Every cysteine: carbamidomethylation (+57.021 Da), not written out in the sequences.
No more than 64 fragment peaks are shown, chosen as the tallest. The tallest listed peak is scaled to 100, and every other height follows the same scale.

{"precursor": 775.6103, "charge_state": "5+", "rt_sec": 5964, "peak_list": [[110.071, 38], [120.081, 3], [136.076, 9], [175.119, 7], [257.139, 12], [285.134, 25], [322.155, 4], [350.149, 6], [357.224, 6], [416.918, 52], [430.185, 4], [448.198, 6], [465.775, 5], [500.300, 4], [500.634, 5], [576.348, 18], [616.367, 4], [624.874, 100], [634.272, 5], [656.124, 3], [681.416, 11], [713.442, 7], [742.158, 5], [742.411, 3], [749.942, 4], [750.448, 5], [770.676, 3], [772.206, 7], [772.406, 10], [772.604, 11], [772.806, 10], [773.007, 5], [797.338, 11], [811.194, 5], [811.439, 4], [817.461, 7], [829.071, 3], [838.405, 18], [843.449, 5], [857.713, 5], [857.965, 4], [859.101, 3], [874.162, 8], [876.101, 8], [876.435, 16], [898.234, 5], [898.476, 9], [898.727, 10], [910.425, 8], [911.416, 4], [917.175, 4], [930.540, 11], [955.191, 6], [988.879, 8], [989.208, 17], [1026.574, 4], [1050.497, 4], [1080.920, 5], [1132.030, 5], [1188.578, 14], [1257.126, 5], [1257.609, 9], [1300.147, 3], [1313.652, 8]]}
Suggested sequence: HFYWYLTNEGIQYLRDYLHLPPEIVPATLRR
ID confidence: 0.99
Could also be: -
Mods: none
Theoretical neutral mass: 3873.0155 Da
Error: -0.1 ppm
Ion assignments:
* 110.07 = imm(H)
* 120.08 = imm(F)
* 136.08 = imm(Y)
* 175.12 = y1
* 257.14 = a2
* 285.13 = b2
* 322.16 = internal YW-CO
* 350.15 = internal YW
* 357.22 = y6²⁺
* 416.92 = y11³⁺
* 430.19 = b3-H2O
* 448.20 = b3
* 500.30 = y13³⁺
* 500.63 = y13³⁺ iso1
* 576.35 = y10²⁺
* 616.37 = y11-NH3²⁺
* 624.87 = y11²⁺
* 634.27 = b4
* 681.42 = y12²⁺
* 713.44 = y6
* 749.94 = y13²⁺
* 750.45 = y13²⁺ iso1
* 772.21 = prec-NH3⁵⁺
* 772.41 = prec-NH3⁵⁺ iso1
* 772.60 = prec-NH3⁵⁺ iso2
* 772.81 = prec-NH3⁵⁺ iso3
* 797.34 = b5
* 817.46 = y20³⁺
* 838.41 = b19³⁺
* 874.16 = y22³⁺
* 876.10 = b20³⁺
* 876.44 = b20³⁺ iso1
* 910.43 = b6
* 917.18 = y23³⁺
* 955.19 = y24³⁺
* 988.88 = y25³⁺
* 989.21 = y25³⁺ iso1
* 1026.57 = y26³⁺
* 1050.50 = b16²⁺
* 1080.92 = y27³⁺
* 1132.03 = b17²⁺
* 1188.58 = b18²⁺
* 1313.65 = b20²⁺

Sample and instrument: This sample is of Homo sapiens origin. Conditions of this sample: extract: K-GG peptide immunoprecipitation; dose: 15 mg protein input. Digestion: trypsin. Method used for fragmentation: HCD.